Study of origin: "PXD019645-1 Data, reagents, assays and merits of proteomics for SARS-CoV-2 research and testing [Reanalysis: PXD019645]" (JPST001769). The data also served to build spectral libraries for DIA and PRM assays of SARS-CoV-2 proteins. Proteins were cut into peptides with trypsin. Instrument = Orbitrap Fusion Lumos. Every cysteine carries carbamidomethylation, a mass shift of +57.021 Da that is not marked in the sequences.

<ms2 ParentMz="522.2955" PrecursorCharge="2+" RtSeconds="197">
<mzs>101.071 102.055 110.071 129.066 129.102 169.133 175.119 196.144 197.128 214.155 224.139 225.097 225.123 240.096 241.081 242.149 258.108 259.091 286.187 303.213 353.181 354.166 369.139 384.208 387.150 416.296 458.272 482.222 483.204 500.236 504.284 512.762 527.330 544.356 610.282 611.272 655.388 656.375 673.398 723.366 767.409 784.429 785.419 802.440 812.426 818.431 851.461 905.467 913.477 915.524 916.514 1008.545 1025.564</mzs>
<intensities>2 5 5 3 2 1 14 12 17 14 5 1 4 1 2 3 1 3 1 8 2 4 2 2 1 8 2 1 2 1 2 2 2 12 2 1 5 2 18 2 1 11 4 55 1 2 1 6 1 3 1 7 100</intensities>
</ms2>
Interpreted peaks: y1 +R = 175.119 | y2 +K = 303.213 | y3 +I = 416.296 | y4 +Q = 544.356 | y5 +E = 673.398 | y6 +E = 802.440 | y7 +I = 915.524 | b2 +QI = 242.149 | b4 +EE = 500.236 | y2-NH3 = 286.187 | y4-NH3 = 527.330 | y5-H2O = 655.388 | y5-NH3 = 656.375 | y6-H2O = 784.429 | y6-NH3 = 785.419 | b2-H2O = 224.139 | b2-NH3 = 225.123 | b3-H2O = 353.181 | b3-NH3 = 354.166 | b4-H2O = 482.222 | b4-NH3 = 483.204 | b5-H2O = 610.282 | b5-NH3 = 611.272 | b6-H2O = 723.366 | b7-H2O = 851.461 | a1 = 101.071 | a2 = 214.155 | internal-EQ-H2O = 240.096 | internal-EE-H2O = 241.081 | internal-EQ = 258.108 | internal-EE = 259.091 | internal-EEQ-H2O = 369.139 | internal-EEQ = 387.150 | E immonium = 102.055
Peptide: QIEEQIKR - 99%
Modified residues: none | Molecular formula: C44H78N14O15 | Matched intensity: 55% | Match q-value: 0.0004 | Order not fixed by the main ion series: none